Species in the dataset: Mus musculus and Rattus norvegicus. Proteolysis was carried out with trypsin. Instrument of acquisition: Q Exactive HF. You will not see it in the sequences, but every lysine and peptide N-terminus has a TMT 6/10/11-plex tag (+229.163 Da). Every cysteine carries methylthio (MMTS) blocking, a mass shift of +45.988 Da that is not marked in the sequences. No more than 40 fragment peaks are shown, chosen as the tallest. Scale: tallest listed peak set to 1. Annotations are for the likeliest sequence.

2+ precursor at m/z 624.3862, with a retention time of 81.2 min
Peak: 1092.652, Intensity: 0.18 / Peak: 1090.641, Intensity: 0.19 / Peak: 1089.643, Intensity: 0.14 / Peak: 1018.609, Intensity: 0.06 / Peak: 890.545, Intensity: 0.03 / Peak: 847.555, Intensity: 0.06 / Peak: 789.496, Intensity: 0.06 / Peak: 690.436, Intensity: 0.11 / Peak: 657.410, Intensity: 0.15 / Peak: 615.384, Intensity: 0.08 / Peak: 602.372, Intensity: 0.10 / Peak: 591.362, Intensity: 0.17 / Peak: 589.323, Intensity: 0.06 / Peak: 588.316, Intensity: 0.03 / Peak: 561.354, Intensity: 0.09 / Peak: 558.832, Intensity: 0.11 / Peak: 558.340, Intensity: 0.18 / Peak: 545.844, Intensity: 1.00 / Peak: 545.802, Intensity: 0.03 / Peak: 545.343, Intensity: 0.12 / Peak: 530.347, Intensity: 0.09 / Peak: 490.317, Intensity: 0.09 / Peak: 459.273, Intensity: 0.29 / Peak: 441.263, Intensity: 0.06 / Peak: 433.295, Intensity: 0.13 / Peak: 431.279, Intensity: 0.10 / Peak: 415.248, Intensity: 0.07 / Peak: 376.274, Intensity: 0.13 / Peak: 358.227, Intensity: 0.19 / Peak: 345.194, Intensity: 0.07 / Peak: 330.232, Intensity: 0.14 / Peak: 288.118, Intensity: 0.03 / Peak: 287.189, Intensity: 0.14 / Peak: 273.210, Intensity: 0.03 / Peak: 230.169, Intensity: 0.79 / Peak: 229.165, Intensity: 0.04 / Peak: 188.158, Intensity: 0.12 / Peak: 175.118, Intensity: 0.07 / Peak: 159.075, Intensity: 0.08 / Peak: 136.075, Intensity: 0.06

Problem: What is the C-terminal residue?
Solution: That is lysine (K).

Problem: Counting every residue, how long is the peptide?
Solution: The peptide has 9 residues.

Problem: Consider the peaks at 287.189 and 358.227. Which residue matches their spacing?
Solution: They sit 71.038 apart, and that matches alanine (A) (residue mass 71.037).

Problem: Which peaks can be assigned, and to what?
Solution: [(230.169, "cleaved tag"), (287.189, "b1"), (330.232, "a2"), (358.227, "b2"), (376.274, "y1"), (431.279, "a3"), (433.295, "y2"), (441.263, "b3-H2O"), (459.273, "b3"), (490.317, "y3"), (530.347, "a4"), (558.340, "b4"), (591.362, "y4"), (615.384, "prec-H2O 2+"), (657.410, "b5"), (690.436, "y5"), (789.496, "y6"), (890.545, "y7")]

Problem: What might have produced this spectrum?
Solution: GATVVTGGK [high, 99%]

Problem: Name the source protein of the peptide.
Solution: Succinate-semialdehyde dehydrogenase, mitochondrial (Aldh5a1, Q8BWF0, Mus musculus), residues 391 to 399 (not unique: other genes encoding it, 1).

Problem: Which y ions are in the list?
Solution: y1, y2, y3, y4, y5, y6 and y7.

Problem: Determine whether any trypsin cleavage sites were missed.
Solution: None present.

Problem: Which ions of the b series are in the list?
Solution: b1, b2, b3, b4 and b5.